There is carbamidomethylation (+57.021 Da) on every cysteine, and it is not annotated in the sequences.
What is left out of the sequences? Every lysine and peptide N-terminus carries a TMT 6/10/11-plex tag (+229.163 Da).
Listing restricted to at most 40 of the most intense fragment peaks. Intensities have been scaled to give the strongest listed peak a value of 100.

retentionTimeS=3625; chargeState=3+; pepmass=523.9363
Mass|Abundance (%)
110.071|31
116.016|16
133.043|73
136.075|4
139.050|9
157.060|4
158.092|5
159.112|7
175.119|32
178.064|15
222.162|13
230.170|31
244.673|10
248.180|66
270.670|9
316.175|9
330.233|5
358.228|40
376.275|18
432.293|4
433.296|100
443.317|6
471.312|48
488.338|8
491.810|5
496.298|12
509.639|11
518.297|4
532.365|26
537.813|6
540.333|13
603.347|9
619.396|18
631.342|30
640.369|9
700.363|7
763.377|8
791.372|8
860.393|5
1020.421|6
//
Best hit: QICCCSVGK, probability 60%; QLCCCSVGK, probability 35%
Mass alone cannot separate the I and L versions.
Measured neutral mass: 1568.787 Da
Peak annotations under the best match:
376.275,y1
433.296,y2
532.365,y3
619.396,y4
358.228,b1
471.312,b2
631.342,b3
791.372,b4
1020.421,b6-H2O
330.233,a1
443.317,a2
603.347,a3
763.377,a4
133.043,immonium C(cam)
230.170,tag ion

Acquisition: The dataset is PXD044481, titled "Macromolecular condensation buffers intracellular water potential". Sampled organism(s): Mus musculus. Conditions of this sample: material: primary lung fibroblasts; tmt channels: control, hypoosmotic, hyperosmotic, low temperature, high temperature (duplicates) mixed in one run. Proteins were cut into peptides with trypsin. Setup: Q Exactive, HCD.